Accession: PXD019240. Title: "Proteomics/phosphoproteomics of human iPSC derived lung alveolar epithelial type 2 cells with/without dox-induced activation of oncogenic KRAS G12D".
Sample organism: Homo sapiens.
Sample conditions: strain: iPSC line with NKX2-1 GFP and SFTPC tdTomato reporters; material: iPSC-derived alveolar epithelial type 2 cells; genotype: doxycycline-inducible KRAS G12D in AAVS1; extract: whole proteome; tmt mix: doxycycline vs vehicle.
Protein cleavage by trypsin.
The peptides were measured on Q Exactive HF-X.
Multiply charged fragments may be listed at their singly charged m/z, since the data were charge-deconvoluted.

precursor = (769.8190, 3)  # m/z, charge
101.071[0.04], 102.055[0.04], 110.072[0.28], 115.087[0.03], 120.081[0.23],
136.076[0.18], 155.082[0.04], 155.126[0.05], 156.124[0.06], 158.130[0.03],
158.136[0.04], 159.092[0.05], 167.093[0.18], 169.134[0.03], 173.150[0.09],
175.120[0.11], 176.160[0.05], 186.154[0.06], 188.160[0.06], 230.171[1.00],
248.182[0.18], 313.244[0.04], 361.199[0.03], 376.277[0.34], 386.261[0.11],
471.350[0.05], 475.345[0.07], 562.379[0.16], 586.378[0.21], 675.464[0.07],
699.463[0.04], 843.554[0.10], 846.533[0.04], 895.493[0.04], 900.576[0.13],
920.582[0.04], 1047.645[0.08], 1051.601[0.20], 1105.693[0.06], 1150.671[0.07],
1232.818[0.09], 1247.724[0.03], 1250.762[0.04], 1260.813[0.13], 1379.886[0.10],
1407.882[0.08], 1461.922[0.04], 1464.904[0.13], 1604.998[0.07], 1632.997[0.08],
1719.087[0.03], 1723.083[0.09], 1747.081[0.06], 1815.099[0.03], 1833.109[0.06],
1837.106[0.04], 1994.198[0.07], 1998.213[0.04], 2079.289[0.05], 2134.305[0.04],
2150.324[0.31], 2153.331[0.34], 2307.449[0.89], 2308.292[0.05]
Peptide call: LK(tmt)DLFGK(tmt)FGPALSVK(tmt)
Reliability: 99%
Elemental formula: C102[13C]12H186N21[15N]3O25
Calculated mass: 2306.4335 Da
Mass error: +0.7 ppm
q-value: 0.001
Fragment ions: 230.171 (intact tag), 2307.449 (parent), 376.277 (y1), 120.081 (imm(F)), 586.378 (b3), 562.379 (y3), 1260.813 (b7), 900.576 (y7), 1464.904 (b9), 1379.886 (a8), 843.554 (y6), 1232.818 (a7), 1047.645 (y8), 1407.882 (b8), 1632.997 (b11), 1604.998 (a11), 675.464 (y4), 475.345 (y2), 1833.109 (b13), 471.350 (b2), 846.533 (b5), 699.463 (b4), 1461.922 (y10), 1837.106 (y13), 1815.099 (b13-18)